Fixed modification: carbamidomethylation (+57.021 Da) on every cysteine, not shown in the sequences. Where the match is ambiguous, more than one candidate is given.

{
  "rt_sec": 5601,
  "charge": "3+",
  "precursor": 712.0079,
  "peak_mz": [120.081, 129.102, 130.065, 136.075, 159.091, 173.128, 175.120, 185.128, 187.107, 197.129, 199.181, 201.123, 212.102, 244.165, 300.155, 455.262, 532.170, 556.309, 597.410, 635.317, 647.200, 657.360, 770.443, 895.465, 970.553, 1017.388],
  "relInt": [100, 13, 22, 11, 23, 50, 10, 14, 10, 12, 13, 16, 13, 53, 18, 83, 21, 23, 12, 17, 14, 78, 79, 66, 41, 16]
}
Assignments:
* 244.165 = y(2) +PK
* 455.262 = y(4) +PN
* 556.309 = y(5) +T
* 657.360 = y(6) +T
* 770.443 = y(7) +I
* 970.553 = y(9) +SI
* 185.128 = b(2) +IA
* 300.155 = b(3) +D
* 1017.388 = b(9)
* 129.102 = y(1)-H2O
* 173.128 = internal SI-CO
* 201.123 = internal SI
* 212.102 = internal PN
* 532.170 = internal PDGM(ox)D
* 120.081 = immonium F
* 159.091 = immonium W
Likeliest peptide: IADPDGM(ox)DWFSIITTPNPK, firm, 99%
Modified residues: oxidation on M7; Molecular formula: C96H144N22O31S; Calculated mass: 2133.0089 Da; Matched intensity: 77%; Backbone bonds with an ion: 9 of 18; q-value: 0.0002; From protein: Cupin type-1 domain-containing protein (LOC101264181, A0A3Q7JQU3); Location: 290-308; Taxon: Solanum lycopersicum; Observed mass: 2133.002 Da

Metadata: Organism: Solanum lycopersicum. The peptides come from proteins digested with trypsin. Measurements were performed with Q Exactive as the instrument.